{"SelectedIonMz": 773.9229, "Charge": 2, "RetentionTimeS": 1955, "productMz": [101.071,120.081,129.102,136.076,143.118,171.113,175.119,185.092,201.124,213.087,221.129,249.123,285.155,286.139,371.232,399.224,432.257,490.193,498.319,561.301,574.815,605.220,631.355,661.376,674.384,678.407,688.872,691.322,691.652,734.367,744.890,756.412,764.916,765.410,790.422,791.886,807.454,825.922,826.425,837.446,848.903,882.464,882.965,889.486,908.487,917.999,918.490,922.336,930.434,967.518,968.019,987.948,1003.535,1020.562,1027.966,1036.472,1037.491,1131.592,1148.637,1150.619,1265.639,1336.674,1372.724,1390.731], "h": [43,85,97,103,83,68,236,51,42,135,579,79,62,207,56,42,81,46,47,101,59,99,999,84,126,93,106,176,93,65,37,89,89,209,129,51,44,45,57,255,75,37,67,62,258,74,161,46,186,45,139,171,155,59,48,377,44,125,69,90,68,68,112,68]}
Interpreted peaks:
175.119: y1
678.407: y5
807.454: y6
1020.562: y8
1148.637: y9
574.815: y9++
631.355: y10++
688.872: y11++
171.113: b2
286.139: b3
399.224: b4
1372.724: b12
498.319: y4-NH3
661.376: y5-NH3
790.422: y6-NH3
889.486: y7-NH3
1003.535: y8-NH3
1131.592: y9-NH3
143.118: a2
371.232: a4
764.916: precursor-H2O++
765.410: precursor-NH3++
101.071: imm(Q)
136.076: imm(Y)
Top candidate: GIDIQNVEYALRR
Match probability: 99%
Precursor mass error: +3.2 ppm | Intensity explained: 42% | Species: Cellulophaga lytica
Apparently also in the isolation window: TFPDYNDMADNKAYLESVAR (3+), giving b2 249.123, y4 432.257, y5 561.301, y6 674.384, y7 837.446, y8 908.487, y10 1150.619

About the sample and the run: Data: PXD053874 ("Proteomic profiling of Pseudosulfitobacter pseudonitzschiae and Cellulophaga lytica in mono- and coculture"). The study covers Cellulophaga lytica and Pseudosulfitobacter pseudonitzschiae. The sample: material: cells from agar colonies; medium: RMAR agar (1.2% agar). Peptides were generated by digestion with trypsin. Fragment spectra were generated by HCD and measured on Orbitrap Exploris 480.